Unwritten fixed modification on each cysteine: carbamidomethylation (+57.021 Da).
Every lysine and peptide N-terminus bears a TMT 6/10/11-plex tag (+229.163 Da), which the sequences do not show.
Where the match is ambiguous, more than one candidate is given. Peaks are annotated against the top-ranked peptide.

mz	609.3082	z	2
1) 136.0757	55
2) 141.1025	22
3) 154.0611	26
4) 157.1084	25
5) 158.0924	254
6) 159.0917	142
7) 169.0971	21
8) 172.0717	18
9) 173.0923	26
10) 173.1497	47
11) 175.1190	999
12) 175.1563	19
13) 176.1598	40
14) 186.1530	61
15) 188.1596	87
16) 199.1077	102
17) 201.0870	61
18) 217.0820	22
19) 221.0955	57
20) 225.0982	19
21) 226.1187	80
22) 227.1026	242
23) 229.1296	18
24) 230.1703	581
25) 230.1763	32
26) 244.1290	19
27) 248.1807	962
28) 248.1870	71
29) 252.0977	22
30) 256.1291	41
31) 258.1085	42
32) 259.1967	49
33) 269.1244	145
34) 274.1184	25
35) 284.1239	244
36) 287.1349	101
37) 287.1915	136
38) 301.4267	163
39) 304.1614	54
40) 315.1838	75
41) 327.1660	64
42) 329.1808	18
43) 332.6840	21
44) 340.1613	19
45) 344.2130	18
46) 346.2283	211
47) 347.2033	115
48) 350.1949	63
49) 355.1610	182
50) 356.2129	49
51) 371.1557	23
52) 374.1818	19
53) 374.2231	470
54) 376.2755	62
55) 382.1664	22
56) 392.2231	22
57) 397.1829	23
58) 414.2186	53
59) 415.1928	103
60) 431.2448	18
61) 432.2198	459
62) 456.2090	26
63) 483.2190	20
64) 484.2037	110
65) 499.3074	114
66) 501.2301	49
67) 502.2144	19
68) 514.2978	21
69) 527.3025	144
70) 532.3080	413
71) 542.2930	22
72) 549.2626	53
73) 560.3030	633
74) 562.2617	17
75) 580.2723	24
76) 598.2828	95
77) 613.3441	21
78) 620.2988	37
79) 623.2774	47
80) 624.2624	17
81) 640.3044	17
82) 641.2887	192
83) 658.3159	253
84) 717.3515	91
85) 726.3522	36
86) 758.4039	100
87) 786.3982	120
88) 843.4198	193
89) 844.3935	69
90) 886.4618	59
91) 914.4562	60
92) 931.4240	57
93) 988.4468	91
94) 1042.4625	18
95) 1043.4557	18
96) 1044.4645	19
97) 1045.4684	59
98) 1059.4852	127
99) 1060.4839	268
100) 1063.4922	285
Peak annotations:
y_1-18: 157.1084
y_1-17: 158.0924
imm(W): 159.0917
int(AE-28): 173.0923
y_1: 175.1190
int(PE-28): 199.1077
int(AE): 201.0870
int(PE): 227.1026
cleaved tag: 230.1703
int(EGA): 258.1085
a_1: 259.1967
int(SW): 274.1184
int(PEG): 284.1239
y_2-17: 287.1349
b_1: 287.1915
y_2: 304.1614
a_2: 346.2283
int(PEGA): 355.1610
b_2-18: 356.2129
b_2: 374.2231
y_4-17: 415.1928
y_4: 432.2198
int(PEGAE): 484.2037
a_3: 532.3080
b_3-18: 542.2930
b_3: 560.3030
y_6-18: 640.3044
y_6-17: 641.2887
y_6: 658.3159
a_5: 758.4039
b_5: 786.3982
b_6: 843.4198
y_7: 844.3935
a_7: 886.4618
b_7: 914.4562
y_8: 931.4240
Possible sequences: {"GSWPEGAER": "99%"}
Modified residues: only the fixed ones | Chemical formula: C50[13C]4H81N14[15N]O17 | Theoretical neutral mass: 1216.6039 Da | Precursor error: -1.7 ppm | Bond coverage: 7 of 8 | Protein match: Microtubule-associated protein 1A (Map1a, Q9QYR6) | Residues: 2369-2377 | Organism: Mus musculus

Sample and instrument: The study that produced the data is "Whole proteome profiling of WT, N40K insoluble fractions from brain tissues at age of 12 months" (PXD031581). Source species: Mus musculus. Enzyme used for proteolysis: trypsin. Recorded with HCD fragmentation (instrument: Q Exactive HF).